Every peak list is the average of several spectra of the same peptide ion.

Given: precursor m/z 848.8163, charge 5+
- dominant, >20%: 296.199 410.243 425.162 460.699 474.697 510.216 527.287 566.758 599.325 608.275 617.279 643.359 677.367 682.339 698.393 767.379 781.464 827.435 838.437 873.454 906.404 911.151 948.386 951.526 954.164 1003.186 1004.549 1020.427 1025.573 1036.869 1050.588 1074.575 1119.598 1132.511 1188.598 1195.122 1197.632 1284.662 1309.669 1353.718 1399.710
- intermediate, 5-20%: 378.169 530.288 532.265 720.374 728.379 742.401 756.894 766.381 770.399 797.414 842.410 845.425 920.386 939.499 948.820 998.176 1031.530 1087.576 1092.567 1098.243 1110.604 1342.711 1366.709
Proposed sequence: SHHEDADGVALTFELTQSEETKKFWPHDFTLLAHFR, 90%
Modified residues: none
Formula: C193H279N51O58
Explained intensity: 51%
Cleavages seen: 15 of 35
From protein: Putative glucose-6-phosphate 1-epimerase (yeaD, P39173)
Residues: 107-142
Marked peaks:
mz,ion
378.169,b11+++
425.162,b8++
474.697,b9++
510.216,b10++
530.288,y4
566.758,b11++
608.275,b12-H2O++
617.279,b12++
643.359,y5
677.367,y11++
770.399,y12++
845.425,precursor-NH3^5
873.454,y21+++
911.151,y22+++
920.386,a9
948.386,b9
954.164,y23+++
1003.186,y24+++
1036.869,y25+++
1074.575,y26+++
1098.243,y27+++
1119.598,y9
1132.511,b11
1188.598,y30+++
1195.122,y19++
1309.669,y21++
1353.718,y11

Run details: In terms of species, the sample is from Escherichia coli. Fragmentation mode: HCD.